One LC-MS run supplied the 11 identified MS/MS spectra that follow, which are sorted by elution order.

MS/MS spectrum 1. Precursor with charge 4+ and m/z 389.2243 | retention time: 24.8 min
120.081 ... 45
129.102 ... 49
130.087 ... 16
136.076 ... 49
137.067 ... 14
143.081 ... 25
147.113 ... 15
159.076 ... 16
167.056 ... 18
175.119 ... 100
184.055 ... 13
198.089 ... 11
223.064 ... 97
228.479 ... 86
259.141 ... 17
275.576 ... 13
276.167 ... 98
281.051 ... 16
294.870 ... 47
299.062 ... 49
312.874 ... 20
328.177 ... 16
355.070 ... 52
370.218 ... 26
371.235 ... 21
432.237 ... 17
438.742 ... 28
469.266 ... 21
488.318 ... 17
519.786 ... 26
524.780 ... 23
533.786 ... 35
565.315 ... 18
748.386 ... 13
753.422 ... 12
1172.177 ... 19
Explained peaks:
ion	m/z
y1+	175.119
y2+	276.167
y4+	488.318
b2+	143.081
b4+	370.218
b10++	469.266
b11++	533.786
y2-NH3+	259.141
y3-H2O+	371.235
b11-H2O++	524.780
Proposed sequence: AAARPKPSASEVLTR
Estimated confidence: high

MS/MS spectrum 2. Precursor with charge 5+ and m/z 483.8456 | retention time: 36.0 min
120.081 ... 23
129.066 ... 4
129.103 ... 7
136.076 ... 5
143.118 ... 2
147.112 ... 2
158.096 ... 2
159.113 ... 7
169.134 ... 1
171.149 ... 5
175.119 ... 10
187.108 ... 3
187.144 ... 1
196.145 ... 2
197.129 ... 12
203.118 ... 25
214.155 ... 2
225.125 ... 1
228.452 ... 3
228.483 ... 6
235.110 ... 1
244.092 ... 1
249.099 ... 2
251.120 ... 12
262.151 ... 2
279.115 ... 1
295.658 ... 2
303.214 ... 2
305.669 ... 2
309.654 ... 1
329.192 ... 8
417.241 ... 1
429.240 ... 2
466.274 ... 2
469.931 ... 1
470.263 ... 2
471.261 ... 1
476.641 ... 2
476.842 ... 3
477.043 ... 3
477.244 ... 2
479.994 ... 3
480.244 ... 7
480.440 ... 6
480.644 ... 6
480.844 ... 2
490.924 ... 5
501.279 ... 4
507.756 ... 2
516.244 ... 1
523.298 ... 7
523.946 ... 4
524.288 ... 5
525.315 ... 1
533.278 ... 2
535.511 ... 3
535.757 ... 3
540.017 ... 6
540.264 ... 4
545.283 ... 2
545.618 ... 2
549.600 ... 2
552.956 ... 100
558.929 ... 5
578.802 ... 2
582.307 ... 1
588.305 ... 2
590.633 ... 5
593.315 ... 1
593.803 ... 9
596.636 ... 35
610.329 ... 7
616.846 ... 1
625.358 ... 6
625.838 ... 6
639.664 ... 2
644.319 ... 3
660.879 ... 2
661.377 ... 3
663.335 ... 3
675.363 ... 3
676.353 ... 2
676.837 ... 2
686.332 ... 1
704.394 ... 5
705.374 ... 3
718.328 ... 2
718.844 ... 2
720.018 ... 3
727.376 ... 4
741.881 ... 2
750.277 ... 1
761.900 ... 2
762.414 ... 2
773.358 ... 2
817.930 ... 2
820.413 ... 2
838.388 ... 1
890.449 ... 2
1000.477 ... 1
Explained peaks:
ion	m/z
y1+	175.119
y2+	303.214
y3+	466.274
y4+	523.298
y4++	262.151
y5+	610.329
y5++	305.669
y10++	625.358
y10+++	417.241
y11++	660.879
y12++	704.394
y12+++	469.931
y13++	761.900
y15++	890.449
y16+++	639.664
y5-NH3+	593.315
y10-NH3++	616.846
b2-NH3+	225.125
b5-H2O++	309.654
b14-NH3++	838.388
a2+	214.155
precursor-H2O^5	480.244
precursor-NH3^5	480.440
imm Y	136.076
y12+++ M+1	470.263
precursor-NH3^5 M+1	480.644
precursor-NH3^5 M+2	480.844
y11++ M+1	661.377
Proposed sequence: QIQEHEQDSALREQLSGYKR
Estimated confidence: very high

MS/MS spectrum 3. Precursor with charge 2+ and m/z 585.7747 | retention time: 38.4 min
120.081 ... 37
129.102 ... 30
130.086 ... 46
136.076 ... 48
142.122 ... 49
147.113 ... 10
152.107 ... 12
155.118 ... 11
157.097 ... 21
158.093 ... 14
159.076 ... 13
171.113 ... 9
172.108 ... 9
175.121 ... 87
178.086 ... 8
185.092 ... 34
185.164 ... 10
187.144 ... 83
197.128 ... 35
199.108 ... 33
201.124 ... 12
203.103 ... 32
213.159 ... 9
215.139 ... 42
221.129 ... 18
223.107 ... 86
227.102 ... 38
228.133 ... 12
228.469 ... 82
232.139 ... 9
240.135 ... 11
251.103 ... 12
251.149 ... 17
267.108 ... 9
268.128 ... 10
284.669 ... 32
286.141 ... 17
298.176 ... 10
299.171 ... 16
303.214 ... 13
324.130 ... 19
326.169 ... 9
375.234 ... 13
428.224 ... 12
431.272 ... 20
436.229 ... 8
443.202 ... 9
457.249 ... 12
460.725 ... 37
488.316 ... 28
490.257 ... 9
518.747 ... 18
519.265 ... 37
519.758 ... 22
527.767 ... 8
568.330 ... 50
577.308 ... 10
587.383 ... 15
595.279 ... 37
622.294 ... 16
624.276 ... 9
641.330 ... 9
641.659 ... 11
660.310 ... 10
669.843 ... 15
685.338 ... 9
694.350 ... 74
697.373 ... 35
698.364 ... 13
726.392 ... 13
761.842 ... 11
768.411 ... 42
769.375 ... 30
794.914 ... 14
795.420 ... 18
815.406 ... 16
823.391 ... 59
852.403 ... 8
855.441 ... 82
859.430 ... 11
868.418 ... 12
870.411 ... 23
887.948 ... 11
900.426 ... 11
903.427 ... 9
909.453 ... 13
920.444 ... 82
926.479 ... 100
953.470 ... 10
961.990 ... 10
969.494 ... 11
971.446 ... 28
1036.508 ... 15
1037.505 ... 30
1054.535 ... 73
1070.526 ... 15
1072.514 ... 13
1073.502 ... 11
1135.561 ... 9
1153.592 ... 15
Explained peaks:
ion	m/z
y1+	175.121
y4+	595.279
y5+	694.350
y6+	823.391
y7+	920.444
y7++	460.725
b2+	251.103
y1-NH3+	158.093
y7-NH3+	903.427
a2+	223.107
internal-PEV	326.169
imm Y	136.076
Proposed sequence: SYPEVYQER
Estimated confidence: very high
Probably co-isolated: ITTTFGEHLNAVQASAEHQKR (4+, m/z 585.30): b2+ 215.139, y2+ 303.214, y3+ 431.272, y4+ 568.330, y5+ 697.373, y6+ 768.411, y7+ 855.441, y8+ 926.479, y9+ 1054.535

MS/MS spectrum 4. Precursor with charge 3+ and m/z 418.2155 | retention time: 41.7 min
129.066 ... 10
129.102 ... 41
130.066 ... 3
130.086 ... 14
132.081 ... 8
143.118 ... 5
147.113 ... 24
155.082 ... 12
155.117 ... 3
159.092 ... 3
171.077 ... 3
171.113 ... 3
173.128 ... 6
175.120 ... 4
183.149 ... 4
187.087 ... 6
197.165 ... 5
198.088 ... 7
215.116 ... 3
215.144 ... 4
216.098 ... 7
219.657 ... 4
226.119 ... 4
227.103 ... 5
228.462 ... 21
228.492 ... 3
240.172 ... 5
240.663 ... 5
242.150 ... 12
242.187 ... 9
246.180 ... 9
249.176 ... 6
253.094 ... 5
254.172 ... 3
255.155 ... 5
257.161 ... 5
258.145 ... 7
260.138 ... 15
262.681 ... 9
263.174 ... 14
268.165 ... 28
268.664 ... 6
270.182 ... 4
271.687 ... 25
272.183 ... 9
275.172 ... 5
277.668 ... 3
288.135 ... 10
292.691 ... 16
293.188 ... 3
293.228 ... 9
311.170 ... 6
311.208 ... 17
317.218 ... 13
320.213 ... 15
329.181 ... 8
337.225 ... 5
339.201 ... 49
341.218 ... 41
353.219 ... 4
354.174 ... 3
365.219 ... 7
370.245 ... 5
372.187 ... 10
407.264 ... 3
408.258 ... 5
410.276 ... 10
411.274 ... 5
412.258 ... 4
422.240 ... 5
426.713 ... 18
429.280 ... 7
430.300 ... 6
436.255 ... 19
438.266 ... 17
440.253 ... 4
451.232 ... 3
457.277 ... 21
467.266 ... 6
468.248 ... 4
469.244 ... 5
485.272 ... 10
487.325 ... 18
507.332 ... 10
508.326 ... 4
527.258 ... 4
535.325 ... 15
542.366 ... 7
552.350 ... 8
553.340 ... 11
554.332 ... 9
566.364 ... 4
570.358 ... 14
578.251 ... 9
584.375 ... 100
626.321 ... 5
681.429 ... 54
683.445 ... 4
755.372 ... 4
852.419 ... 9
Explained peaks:
ion	m/z
y1+	147.113
y2+	275.172
y4+	527.258
y5+	626.321
y6+	755.372
y7+	852.419
y7++	426.713
b2+	288.135
y1-H2O+	129.102
y1-NH3+	130.086
y2-H2O+	257.161
y2-NH3+	258.145
y3-H2O+	372.187
y3-NH3++	187.087
a2+	260.138
imm W	159.092
Proposed sequence: TWIPEVHDQK
Estimated confidence: high
Probably co-isolated: LKQSLPPGLAVK (3+, m/z 417.60): b2+ 242.187, y2+ 246.180, y3+ 317.218, b3+ 370.245, y4+ 430.300, b4+ 457.277, y5+ 487.325, b5+ 570.358, y6+ 584.375, y7+ 681.429

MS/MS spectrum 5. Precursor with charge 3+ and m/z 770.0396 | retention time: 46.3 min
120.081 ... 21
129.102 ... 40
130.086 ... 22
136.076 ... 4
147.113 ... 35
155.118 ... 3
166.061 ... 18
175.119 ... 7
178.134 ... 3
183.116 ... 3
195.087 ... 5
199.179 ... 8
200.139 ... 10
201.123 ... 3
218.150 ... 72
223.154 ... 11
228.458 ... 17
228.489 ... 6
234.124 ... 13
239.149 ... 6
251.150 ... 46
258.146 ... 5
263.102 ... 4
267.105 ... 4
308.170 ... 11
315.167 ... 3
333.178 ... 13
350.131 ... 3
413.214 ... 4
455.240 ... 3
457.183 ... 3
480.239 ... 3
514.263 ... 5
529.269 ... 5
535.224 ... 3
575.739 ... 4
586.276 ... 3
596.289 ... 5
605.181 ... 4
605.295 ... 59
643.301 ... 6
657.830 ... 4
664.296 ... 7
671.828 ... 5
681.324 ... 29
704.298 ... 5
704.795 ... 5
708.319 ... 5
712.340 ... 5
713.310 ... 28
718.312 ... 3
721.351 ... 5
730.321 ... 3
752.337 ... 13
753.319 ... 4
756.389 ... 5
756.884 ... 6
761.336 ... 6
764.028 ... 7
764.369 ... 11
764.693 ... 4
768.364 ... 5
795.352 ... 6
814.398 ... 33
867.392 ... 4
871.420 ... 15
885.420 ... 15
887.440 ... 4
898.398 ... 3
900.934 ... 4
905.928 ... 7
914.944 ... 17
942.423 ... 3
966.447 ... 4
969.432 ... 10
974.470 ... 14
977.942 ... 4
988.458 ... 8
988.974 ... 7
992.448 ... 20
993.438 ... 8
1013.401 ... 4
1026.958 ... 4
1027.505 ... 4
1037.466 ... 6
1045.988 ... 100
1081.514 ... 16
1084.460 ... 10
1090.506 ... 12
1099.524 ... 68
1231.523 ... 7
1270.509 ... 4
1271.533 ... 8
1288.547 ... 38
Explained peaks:
ion	m/z
y1+	147.113
y2+	218.150
y3+	333.178
y4+	480.239
y6+	681.324
y8+	867.392
y9+	966.447
y11++	605.295
y13++	712.340
y18++	1026.958
b4+	514.263
b5+	643.301
b6+	756.389
b7+	885.420
b9+	1099.524
b11++	671.828
b13++	756.884
b14++	814.398
b15++	871.420
b16++	914.944
b17++	988.458
b18++	1045.988
b19++	1081.514
y1-H2O+	129.102
y1-NH3+	130.086
y2-H2O+	200.139
y2-NH3+	201.123
y3-H2O+	315.167
y6-NH3+	664.296
y11-H2O++	596.289
y14-NH3++	768.364
b2-NH3+	239.149
b2-NH3++	120.081
b16-H2O++	905.928
b18-NH3++	1037.466
precursor-H2O+++	764.028
precursor-NH3+++	764.369
internal-FD	263.102
internal-SFD	350.131
Proposed sequence: VREEEIEVDSRVADNSFDAK
Estimated confidence: very high

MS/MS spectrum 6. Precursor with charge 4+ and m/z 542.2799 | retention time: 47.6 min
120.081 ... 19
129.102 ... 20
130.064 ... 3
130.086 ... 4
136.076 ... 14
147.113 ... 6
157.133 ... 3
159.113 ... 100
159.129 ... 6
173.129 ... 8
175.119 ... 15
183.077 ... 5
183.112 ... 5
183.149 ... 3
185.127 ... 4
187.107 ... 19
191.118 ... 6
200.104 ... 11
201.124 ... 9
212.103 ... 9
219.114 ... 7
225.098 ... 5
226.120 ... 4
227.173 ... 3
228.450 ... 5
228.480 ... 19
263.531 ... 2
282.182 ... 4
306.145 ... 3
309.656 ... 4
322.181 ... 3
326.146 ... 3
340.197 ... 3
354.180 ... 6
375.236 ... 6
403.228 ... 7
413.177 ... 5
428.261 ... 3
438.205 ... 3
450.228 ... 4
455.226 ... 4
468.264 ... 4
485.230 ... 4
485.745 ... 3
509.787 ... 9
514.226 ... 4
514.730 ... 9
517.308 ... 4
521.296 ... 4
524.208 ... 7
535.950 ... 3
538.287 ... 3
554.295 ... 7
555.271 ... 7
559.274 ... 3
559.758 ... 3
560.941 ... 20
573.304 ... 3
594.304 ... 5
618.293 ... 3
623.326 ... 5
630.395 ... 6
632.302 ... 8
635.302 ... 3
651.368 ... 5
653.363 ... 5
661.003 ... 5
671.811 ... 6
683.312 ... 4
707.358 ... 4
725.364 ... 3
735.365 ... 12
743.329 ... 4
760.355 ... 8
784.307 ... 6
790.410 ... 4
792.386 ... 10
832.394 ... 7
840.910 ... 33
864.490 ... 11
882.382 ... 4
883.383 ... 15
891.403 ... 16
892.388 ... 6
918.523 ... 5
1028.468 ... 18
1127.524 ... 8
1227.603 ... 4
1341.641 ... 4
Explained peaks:
ion	m/z
y1+	175.119
y3+	403.228
y5+	632.302
y6+	760.355
y7+	891.403
y8+	1028.468
y8++	514.730
y9+	1127.524
y11+	1341.641
y12++	735.365
y13++	792.386
y14++	840.910
y14+++	560.941
b2+	187.107
y6-NH3+	743.329
y9-H2O++	555.271
y14-NH3++	832.394
b3-H2O+	282.182
a2+	159.113
internal-LS-CO	173.129
internal-LS-H2O	183.112
internal-LS	201.124
internal-PN	212.103
internal-PNK	340.197
internal-PNKD	455.226
internal-PNKDV	554.295
internal-PNKDVV	653.363
Proposed sequence: SVLSVPNKDVVHMQNDVER
Estimated confidence: very high
Probably co-isolated: FASFIDKVR (2+, m/z 541.80): b2+ 219.114, b3+ 306.145, y4+ 517.308, y5+ 630.395, y7+ 864.490

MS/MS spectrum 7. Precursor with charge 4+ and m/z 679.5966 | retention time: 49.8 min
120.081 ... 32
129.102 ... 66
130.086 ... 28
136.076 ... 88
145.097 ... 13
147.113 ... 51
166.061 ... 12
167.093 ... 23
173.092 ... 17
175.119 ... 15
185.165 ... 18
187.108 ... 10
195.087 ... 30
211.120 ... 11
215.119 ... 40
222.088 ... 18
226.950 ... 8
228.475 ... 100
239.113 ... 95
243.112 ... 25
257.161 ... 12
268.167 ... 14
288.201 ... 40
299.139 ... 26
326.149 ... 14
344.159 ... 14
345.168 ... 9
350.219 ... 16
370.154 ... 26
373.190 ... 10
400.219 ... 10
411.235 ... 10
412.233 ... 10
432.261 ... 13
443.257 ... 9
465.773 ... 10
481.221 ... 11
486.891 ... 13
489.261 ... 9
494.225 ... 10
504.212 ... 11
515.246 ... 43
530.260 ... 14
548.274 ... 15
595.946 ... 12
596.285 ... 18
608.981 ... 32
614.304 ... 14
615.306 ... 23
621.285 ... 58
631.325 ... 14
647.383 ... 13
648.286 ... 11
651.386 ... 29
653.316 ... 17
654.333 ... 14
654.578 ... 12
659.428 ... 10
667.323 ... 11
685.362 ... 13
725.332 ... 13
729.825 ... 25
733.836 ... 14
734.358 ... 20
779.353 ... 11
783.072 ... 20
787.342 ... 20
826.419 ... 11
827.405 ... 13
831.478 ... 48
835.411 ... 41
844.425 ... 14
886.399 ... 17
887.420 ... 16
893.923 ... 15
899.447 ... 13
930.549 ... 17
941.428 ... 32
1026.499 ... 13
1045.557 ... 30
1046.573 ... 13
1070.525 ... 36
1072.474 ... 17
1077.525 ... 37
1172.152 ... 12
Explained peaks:
ion	m/z
y1+	147.113
y3+	432.261
y5+	659.428
y7+	831.478
y8+	930.549
y8++	465.773
y9+	1045.557
y22+++	826.419
y23++++	654.333
b2+	239.113
b3+	370.154
b13++	729.825
b13+++	486.891
b16+++	595.946
y1-H2O+	129.102
y1-NH3+	130.086
y12-NH3++	685.362
a2+	211.120
internal-VGDK	400.219
b16+++ M+1	596.285
y23++++ M+1	654.578
Proposed sequence: THMSSCRVDKPSEIVDVGDKVWVK
Estimated confidence: high

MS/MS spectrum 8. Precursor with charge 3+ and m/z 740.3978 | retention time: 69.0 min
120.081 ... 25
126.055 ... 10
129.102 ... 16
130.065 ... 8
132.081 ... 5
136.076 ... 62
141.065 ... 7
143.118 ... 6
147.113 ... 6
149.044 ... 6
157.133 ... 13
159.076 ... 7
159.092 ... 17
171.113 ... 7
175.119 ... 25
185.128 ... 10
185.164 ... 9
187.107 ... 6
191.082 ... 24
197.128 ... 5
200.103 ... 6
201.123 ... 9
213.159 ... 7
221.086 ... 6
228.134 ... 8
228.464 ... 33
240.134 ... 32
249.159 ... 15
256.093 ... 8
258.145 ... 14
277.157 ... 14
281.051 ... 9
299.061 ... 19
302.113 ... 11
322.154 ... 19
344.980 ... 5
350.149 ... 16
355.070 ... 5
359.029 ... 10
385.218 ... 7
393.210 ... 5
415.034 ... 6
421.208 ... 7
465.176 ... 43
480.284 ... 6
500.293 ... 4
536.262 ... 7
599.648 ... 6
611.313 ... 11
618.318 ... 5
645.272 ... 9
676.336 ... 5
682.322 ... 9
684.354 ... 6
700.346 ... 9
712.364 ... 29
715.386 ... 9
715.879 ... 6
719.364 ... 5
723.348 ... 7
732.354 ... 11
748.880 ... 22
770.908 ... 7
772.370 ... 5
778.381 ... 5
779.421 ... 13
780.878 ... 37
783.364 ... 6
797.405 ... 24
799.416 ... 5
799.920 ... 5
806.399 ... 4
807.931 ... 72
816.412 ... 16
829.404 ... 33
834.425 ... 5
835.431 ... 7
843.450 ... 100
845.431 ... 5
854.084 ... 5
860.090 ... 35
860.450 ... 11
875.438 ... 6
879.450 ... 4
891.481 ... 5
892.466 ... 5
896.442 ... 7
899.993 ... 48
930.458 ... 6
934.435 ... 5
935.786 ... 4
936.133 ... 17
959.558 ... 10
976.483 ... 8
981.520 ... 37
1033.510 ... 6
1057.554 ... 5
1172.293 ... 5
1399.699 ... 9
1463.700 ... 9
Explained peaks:
ion	m/z
y1+	175.119
y8+	959.558
y8++	480.284
y12++	715.386
y13++	779.421
y14++	807.931
y15++	843.450
y16++	899.993
y17++	981.520
b3+	258.145
b4+	421.208
y9-NH3+	1057.554
y13-NH3++	770.908
y14-NH3++	799.416
y16-NH3++	891.481
b3-H2O+	240.134
imm Y	136.076
y14-NH3++ M+1	799.920
Proposed sequence: GSIYLAGQNIQDVSLESLRR
Estimated confidence: high
Probably co-isolated: YWDVPPPGFEHITPM[Oxidation]QYK (3+, m/z 741.02): y1+ 147.113, b2+ 350.149, b3+ 465.176, y5+ 682.322, y8+ 1033.510, y12+ 1463.700

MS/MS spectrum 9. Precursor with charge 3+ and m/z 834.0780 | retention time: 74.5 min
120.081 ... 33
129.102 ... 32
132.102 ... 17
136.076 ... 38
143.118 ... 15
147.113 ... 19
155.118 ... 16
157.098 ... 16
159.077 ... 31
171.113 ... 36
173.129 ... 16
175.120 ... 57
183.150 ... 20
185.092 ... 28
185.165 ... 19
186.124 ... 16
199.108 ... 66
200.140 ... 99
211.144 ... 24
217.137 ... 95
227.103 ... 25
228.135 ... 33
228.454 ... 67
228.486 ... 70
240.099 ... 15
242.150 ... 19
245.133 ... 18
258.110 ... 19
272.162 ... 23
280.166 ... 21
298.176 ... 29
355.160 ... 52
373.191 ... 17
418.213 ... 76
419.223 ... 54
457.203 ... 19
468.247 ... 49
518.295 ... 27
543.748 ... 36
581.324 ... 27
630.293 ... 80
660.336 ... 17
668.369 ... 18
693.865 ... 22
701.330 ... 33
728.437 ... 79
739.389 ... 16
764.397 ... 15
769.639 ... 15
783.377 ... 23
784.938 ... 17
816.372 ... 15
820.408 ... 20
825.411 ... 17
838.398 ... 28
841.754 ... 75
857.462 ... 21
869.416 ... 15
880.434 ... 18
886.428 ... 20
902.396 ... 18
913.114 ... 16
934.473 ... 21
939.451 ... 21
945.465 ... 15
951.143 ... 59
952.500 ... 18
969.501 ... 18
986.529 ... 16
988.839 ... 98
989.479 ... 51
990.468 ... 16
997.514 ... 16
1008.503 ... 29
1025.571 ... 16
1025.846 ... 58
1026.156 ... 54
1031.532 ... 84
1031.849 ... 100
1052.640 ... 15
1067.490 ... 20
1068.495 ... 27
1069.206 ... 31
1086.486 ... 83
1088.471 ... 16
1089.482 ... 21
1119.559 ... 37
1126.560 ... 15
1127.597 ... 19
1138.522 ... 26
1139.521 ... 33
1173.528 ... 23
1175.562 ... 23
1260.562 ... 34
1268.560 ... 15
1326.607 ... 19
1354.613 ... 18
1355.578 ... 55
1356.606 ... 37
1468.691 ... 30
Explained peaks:
ion	m/z
y1+	147.113
y4+	418.213
y6+	630.293
y7+	701.330
y9+	902.396
y11+	1086.486
y11++	543.748
y12+	1173.528
y13+	1260.562
b2+	159.077
b3+	272.162
b11+	1127.597
y1-H2O+	129.102
y2-H2O+	200.140
y14-NH3+	1356.606
y17-NH3++	816.372
Proposed sequence: SAIPEQIISSTLSSPSSNAPDPCAK
Estimated confidence: very high

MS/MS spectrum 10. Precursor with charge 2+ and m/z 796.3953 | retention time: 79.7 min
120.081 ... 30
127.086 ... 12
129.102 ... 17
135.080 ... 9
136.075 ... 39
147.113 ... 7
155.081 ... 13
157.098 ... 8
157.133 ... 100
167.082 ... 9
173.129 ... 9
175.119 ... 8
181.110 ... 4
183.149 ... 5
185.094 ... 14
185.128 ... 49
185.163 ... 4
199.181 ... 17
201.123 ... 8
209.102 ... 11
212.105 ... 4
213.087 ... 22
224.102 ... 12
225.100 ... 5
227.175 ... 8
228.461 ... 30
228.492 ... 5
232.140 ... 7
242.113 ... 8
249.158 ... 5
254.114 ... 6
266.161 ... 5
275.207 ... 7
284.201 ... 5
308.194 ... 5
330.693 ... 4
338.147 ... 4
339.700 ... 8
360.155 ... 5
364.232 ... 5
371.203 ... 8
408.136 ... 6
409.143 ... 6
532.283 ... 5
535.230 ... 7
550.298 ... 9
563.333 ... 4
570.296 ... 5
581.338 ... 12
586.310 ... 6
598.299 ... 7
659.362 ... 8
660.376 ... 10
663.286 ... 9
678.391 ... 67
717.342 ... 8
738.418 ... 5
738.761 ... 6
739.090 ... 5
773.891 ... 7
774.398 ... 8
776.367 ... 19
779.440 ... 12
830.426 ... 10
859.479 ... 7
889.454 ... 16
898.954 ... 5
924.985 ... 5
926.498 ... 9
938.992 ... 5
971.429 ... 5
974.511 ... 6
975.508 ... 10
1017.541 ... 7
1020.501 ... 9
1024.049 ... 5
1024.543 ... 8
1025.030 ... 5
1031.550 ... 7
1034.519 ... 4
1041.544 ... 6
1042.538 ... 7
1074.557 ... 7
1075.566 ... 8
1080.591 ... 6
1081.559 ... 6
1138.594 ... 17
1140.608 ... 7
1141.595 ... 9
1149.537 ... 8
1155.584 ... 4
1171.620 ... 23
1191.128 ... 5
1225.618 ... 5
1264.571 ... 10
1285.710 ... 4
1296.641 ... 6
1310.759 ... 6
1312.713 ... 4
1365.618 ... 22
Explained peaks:
ion	m/z
y1+	175.119
y2+	232.140
y5+	535.230
y6+	663.286
y7+	776.367
y8+	889.454
y9+	1020.501
y10+	1149.537
y11+	1264.571
y12+	1365.618
b2+	227.175
a2+	199.181
Proposed sequence: ILTDEMLLQACEGR
Estimated confidence: high

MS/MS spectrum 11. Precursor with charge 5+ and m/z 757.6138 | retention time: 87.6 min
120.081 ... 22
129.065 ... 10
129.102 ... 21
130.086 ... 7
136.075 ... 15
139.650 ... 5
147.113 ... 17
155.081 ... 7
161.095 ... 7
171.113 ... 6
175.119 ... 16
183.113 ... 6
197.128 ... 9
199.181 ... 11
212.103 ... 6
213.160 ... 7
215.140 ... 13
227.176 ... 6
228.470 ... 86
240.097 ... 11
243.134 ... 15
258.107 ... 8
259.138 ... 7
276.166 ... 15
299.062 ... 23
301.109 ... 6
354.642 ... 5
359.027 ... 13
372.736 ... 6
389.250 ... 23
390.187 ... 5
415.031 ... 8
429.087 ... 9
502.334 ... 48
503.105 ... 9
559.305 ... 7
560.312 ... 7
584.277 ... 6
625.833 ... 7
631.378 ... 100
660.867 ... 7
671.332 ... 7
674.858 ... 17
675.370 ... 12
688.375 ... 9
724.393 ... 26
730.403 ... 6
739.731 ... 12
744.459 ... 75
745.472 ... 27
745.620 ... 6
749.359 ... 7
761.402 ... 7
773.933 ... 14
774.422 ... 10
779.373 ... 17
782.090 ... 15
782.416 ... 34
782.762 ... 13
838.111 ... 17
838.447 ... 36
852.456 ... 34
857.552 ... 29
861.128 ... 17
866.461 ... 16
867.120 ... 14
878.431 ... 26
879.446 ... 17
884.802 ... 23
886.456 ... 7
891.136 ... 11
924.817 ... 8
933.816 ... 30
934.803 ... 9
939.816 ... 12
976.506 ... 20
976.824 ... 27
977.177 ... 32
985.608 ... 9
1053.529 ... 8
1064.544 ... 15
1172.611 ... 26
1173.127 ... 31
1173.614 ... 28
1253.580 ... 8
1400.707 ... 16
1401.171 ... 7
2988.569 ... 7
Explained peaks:
ion	m/z
y1+	175.119
y2+	276.166
y3+	389.250
y4+	502.334
y5+	631.378
y6+	744.459
y6++	372.736
y7+	857.552
y8+	985.608
b2+	155.081
b8+	852.456
b10+	1064.544
b13++	674.858
b14++	724.393
b15++	773.933
b17++	866.461
b22++	1172.611
b22+++	782.090
b24+++	838.111
b25+++	867.120
b27+++	933.816
b28+++	976.506
y2-NH3+	259.138
internal-GL	171.113
internal-LT-H2O	197.128
internal-LL-CO	199.181
internal-LT	215.140
internal-LL	227.176
internal-EQ-H2O	240.097
internal-LE	243.134
internal-EQ	258.107
imm F	120.081
b24+++ M+1	838.447
Proposed sequence: GPLAIREDPDKGVVVQGLSFHQPASAEQLLEILTR
Estimated confidence: very high

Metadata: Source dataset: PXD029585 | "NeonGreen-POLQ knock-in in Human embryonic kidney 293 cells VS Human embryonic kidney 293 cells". This sample is of Homo sapiens origin. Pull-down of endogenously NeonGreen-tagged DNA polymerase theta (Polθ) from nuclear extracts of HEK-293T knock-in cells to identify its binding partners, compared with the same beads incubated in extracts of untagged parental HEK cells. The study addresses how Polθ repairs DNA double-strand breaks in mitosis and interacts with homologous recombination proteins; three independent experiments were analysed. Protease for the digest: trypsin. Fragmentation by HCD; spectra measured on Orbitrap Exploris 480.